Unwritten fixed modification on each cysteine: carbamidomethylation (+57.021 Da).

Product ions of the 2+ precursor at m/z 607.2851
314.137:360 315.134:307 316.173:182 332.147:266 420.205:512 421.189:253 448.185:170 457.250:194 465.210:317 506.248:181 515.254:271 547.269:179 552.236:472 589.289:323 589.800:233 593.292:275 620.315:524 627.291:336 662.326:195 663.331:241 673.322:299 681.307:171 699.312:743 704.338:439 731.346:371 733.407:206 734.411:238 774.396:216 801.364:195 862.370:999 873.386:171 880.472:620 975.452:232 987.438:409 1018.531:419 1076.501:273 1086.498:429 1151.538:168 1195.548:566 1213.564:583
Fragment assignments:
465.210 y_4
552.236 y_5 +S
699.312 y_6 +F
862.370 y_7 +Y
975.452 y_8 +I
1076.501 y_9 +T
515.254 b_4
662.326 b_5 +F
448.185 y_4-NH3
731.346 b_6-H2O
1213.564 p
Assignment: HTIYFSCTGK (very high, 99%)
Modified residues: only the fixed ones
Elemental formula: C54H80N14O16S
Calculated monoisotopic mass: 1212.5597 Da
Share of listed intensity explained: 34%
Bonds covered: 6 of 9
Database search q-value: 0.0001
Protein match: Complement factor H-like isoform X1 (LOC113064969, A0A6P6M5B8)
Precursor neutral mass: 1212.556 Da
Order not fixed by the main ion series: C7-K10
Apparently also in the isolation window: GHHFLSITGDK (2+, m/z 606.31): b_3 332.147, y_4 420.205, y_7 733.407, y_8 880.472

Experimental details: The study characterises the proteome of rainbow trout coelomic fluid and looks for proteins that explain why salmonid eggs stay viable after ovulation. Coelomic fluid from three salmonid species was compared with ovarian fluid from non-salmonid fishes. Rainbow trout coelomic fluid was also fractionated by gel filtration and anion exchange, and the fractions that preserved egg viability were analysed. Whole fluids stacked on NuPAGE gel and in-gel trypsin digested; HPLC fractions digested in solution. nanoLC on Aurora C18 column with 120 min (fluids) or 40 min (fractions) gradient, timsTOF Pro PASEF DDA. The digest was prepared with trypsin. The instrument in this experiment was timsTOF Pro.